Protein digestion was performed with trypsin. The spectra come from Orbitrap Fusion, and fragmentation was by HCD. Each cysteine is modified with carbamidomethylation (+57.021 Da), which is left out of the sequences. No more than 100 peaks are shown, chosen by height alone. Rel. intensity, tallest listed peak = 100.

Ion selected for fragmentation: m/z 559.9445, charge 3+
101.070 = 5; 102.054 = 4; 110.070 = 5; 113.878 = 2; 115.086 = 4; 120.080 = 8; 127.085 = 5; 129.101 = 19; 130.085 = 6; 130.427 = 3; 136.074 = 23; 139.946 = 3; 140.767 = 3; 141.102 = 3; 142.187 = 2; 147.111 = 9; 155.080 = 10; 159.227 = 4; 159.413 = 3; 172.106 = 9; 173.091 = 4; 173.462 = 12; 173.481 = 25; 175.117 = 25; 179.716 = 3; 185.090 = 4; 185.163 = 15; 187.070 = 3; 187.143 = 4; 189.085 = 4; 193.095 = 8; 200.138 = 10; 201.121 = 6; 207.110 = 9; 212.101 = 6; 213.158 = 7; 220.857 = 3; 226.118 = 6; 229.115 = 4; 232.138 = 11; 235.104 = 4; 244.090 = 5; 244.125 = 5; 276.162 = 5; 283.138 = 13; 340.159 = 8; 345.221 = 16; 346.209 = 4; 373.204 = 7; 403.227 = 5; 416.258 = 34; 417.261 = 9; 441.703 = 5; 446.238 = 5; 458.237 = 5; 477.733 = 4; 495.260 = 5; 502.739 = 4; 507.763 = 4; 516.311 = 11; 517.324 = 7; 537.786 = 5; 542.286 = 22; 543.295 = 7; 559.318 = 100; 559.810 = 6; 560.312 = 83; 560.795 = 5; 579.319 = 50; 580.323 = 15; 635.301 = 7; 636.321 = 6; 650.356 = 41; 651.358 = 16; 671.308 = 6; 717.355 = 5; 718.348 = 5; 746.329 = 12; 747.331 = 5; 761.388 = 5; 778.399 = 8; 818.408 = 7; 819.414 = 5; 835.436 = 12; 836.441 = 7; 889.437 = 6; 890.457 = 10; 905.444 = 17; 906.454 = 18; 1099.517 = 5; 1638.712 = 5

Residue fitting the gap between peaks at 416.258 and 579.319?
Observed 163.061, residue mass 163.063, matched to tyrosine (Y).

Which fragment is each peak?
175.12 (y1 +R); 232.14 (y2 +G); 345.22 (y3 +I); 416.26 (y4 +A); 579.32 (y5 +Y); 650.36 (y6 +A); 835.44 (y8 +GQ); 495.26 (y10++ +GP); 244.13 (b2 +DK); 746.33 (b7); 761.39 (y7-NH3); 818.41 (y8-NH3); 458.24 (y9-NH3++); 226.12 (b2-H2O); 235.10 (b4-H2O++); 212.10 (int. GPG); 283.14 (int. PGQ); 340.16 (int. GPGQ); 101.07 (Q immonium); 136.07 (Y immonium); 417.26 (y4 isotope); 580.32 (y5 isotope); 651.36 (y6 isotope); 747.33 (b7 isotope); 819.41 (y8-NH3 isotope); 836.44 (y8 isotope)

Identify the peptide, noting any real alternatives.
DKDQTTGPGQAYAIGR - 98%

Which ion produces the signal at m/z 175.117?
m/z 175.117, ion y1, the last residue (R), charge 1+.

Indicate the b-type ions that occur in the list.
b2 and b7.